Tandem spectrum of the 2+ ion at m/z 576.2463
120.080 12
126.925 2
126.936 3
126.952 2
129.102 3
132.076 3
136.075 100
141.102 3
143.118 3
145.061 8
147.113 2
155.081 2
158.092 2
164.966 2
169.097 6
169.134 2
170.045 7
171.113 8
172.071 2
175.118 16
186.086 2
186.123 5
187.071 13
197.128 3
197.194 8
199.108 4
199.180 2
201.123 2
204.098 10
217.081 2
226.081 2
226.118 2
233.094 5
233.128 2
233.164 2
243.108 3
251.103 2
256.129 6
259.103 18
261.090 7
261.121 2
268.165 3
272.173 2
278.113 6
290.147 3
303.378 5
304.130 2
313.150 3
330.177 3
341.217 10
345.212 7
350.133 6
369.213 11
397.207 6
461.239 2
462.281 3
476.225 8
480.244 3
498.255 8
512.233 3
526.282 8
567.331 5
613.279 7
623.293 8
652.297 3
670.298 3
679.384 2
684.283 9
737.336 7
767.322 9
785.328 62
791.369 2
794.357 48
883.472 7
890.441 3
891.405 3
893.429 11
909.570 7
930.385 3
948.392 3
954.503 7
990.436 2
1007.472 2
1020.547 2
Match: TPGIEDGDYNA
Confidence in the match: high
Could also be: nothing close
Mods: none
Formula: C48H70N12O21
Calculated monoisotopic mass: 1150.4778 Da
Error: +0.2 ppm
Matched intensity: 47%
Neutral mass: 1150.478 Da
Cleavage: one end was not made by the enzyme
Order taken from the database: T1-P2, N10-A11
Fragment annotation:
- 136.075: immonium Y
- 155.081: internal PG
- 171.113: a2
- 186.086: y2-H2O
- 187.071: y2-NH3
- 199.108: b2
- 204.098: y2
- 256.129: b3
- 268.165: internal PGI
- 278.113: internal YN
- 341.217: a4
- 350.133: y3-NH3
- 369.213: b4
- 397.207: internal PGIE
- 480.244: b5-H2O
- 498.255: b5
- 512.233: internal PGIED
- 613.279: b6
- 652.297: b7-H2O
- 670.298: b7
- 767.322: b8-H2O
- 785.328: b8
- 930.385: b9-H2O
- 948.392: b9

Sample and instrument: Enzyme used for proteolysis: trypsin. The technique used to fragment the peptides was HCD.